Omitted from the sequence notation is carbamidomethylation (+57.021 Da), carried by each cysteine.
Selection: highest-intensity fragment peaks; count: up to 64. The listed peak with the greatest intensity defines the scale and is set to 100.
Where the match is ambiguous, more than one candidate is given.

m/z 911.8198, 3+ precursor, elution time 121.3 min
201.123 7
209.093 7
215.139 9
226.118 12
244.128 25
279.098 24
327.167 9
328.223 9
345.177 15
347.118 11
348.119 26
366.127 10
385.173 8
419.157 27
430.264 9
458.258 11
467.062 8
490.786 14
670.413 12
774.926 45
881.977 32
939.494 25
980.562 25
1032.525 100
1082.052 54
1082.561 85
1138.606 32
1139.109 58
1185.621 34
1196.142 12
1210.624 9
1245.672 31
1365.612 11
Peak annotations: y9 = 980.56 | y9^2 = 490.79 | y15^2 = 774.93 | y17^2 +VD = 881.98 | y18^2 +D = 939.49 | y19^2 +W = 1032.53 | y20^2 +V = 1082.05 | y21^2 +L = 1138.61 | y23^2 +TI = 1245.67 | b2 +DK = 244.13 | b3 +T = 345.18 | b4 +I = 458.26 | b6 +LV = 670.41 | b10 = 1185.62 | b2-H2O = 226.12 | b3-H2O = 327.17 | a4 = 430.26 | int TI = 215.14 | int TIL = 328.22 | y20^2 M+1 = 1082.56 | y21^2 M+1 = 1139.11
Peptide: DKTILVWDVDSVAPVDEGPIGRPVR
Certainty: very likely, 90%
Elemental formula: C122H197N33O38; Theoretical neutral mass: 2732.4497 Da; Error: -4.4 ppm; Matched intensity: 80%; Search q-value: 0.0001; Protein's organism: Caenorhabditis elegans; Order not fixed by the main ion series: D1-K2, V9-D10, S11-D16, E17-R25

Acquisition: Species: Caenorhabditis elegans. Experimental condition: material: whole animals, neuronal proteins labelled by TurboID; genotype: pkc-1(nj3) loss of function; pan-neuronal TurboID; time: young adult; extract: streptavidin-enriched proteins, total peptides. The digestion used trypsin. MS/MS on Q Exactive HF, fragmentation by HCD.